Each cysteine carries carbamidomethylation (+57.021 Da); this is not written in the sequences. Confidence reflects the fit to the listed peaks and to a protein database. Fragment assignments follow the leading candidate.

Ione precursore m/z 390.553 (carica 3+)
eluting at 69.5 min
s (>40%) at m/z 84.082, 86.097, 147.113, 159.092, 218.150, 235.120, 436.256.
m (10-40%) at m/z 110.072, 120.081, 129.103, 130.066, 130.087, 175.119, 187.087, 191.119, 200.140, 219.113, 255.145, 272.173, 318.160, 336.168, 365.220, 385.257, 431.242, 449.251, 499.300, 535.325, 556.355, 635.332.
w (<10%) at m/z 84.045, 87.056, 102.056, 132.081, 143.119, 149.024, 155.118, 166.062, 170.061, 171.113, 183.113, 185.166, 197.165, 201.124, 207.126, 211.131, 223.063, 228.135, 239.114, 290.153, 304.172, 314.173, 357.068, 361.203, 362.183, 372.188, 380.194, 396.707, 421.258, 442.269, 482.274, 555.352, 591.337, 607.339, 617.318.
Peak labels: imm K-NH3 84.082 | imm L/I 86.097 | imm H 110.072 | imm F 120.081 | y1-H2O 129.103 | y1-NH3 130.087 | internal VA-CO 143.119 | y1 147.113 | imm W 159.092 | internal VA 171.113 | y3 2+ 183.113 | internal AF-CO 191.119 | y2-H2O 200.140 | y2-NH3 201.124 | a2 207.126 | y2 218.150 | internal AF 219.113 | b2 235.120 | internal HT 239.114 | internal AFA 290.153 | b3-H2O 318.160 | b3 336.168 | y6 2+ 361.203 | y3 365.220 | a4 421.258 | b4-H2O 431.242 | y4 436.256 | b4 449.251 | y5 535.325 | a5 607.339 | b5-H2O 617.318 | b5 635.332
Proposed sequence: PHTLWVAFAK, probability 0.99
Modifications: none
Bond coverage: 8 of 9
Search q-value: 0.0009
Source protein: Pre-mRNA-splicing factor SYF1 (XAB2, Q9HCS7)
Organism: Homo sapiens
Measured neutral mass: 1168.637 Da

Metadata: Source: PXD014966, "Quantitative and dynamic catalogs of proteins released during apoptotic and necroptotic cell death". The sample is from Homo sapiens. Recorded for this sample: time: 7 h; method: label-free. Protease used: trypsin. These are HCD spectra.